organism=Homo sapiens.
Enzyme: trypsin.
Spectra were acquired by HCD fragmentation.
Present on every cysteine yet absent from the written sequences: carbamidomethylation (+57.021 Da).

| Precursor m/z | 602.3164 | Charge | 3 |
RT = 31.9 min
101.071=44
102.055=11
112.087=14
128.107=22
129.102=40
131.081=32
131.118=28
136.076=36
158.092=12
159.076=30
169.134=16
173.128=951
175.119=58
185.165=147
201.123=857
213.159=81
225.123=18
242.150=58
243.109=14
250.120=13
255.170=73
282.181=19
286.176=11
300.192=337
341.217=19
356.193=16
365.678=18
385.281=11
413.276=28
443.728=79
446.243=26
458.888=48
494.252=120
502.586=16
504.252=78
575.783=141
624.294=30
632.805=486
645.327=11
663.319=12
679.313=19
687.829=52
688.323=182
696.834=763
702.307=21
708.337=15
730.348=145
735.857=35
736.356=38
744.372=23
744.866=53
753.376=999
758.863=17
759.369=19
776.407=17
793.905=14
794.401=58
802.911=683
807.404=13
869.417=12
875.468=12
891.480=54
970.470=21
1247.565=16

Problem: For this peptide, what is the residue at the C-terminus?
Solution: Arginine (R).

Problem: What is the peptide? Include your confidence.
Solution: SLVLQNYTRPEGGQSR (near certain)

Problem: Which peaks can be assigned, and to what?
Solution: 175.119 y1; 504.252 y5; 730.348 y7; 365.678 y7^2+; 443.728 y8^2+; 494.252 y9^2+; 575.783 y10^2+; 632.805 y11^2+; 696.834 y12^2+; 753.376 y13^2+; 502.586 y13^3+; 802.911 y14^2+; 201.123 b2; 300.192 b3; 413.276 b4; 158.092 y1-17; 869.417 y8-17; 970.470 y9-17; 1247.565 y11-17; 624.294 y11-17^2+; 687.829 y12-18^2+; 688.323 y12-17^2+; 744.372 y13-18^2+; 744.866 y13-17^2+; 793.905 y14-18^2+; 794.401 y14-17^2+; 282.181 b3-18; 807.404 b15-17^2+; 173.128 a2; 385.281 a4; 185.165 int LV-28; 213.159 int LV; 242.150 int LQ; 243.109 int QN; 341.217 int VLQ; 356.193 int LQN; 101.071 Imm-Q; 102.055 Imm-E; 112.087 Imm-R-17; 136.076 Imm-Y